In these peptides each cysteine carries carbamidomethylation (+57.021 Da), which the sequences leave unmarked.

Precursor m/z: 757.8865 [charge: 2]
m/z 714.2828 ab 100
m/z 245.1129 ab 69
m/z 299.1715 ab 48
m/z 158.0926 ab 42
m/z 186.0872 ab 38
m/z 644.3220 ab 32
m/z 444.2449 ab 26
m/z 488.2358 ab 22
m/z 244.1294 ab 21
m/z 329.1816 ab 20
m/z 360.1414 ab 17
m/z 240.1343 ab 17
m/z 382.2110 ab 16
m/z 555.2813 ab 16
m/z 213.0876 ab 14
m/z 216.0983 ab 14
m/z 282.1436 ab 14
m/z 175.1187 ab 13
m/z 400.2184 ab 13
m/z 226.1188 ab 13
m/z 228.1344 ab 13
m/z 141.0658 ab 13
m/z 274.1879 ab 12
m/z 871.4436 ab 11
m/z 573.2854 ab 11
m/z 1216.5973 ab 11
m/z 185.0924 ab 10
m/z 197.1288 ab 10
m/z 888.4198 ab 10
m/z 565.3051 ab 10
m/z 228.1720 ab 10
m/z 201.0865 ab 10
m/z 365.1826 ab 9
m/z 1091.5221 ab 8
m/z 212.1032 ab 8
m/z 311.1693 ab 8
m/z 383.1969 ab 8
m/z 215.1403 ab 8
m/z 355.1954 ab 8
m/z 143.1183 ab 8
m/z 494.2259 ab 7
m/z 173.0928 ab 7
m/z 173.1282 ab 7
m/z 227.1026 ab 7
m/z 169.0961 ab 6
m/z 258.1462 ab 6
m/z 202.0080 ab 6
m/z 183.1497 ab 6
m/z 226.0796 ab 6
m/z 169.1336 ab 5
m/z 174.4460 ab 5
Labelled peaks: 245.1129 (y2 +PE), 360.1414 (y3 +D), 488.2358 (y4 +K), 888.4198 (y8), 1216.5973 (y11 +TNL), 186.0872 (b2 +NA), 299.1715 (b3 +L), 400.2184 (b4 +T), 227.1026 (y2-H2O), 282.1436 (b3-NH3), 382.2110 (b4-H2O), 383.1969 (b4-NH3), 158.0926 (a2), 311.1693 (int(LTN-H2O)), 329.1816 (int(LTN)), 444.2449 (int(TVKD))
Putative peptide: NALTNLAETVKDPE
Est. probability: 99%
Alternatives: none found
Backbone bonds with an ion: 7 of 13
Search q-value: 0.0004
Neutral mass: 1513.758 Da

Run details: Species sampled: Madurella mycetomatis. Sample details: strain: MM55; material: mycelia; treatment: iron limitation; time: 7 days; medium: iron-deplete yeast nitrogen base with glucose and glutamine, pH 6.5; extract: SDS lysate, FASP tryptic digest. The peptides come from proteins digested with trypsin. The instrument was Q Exactive, and the fragmentation method was HCD.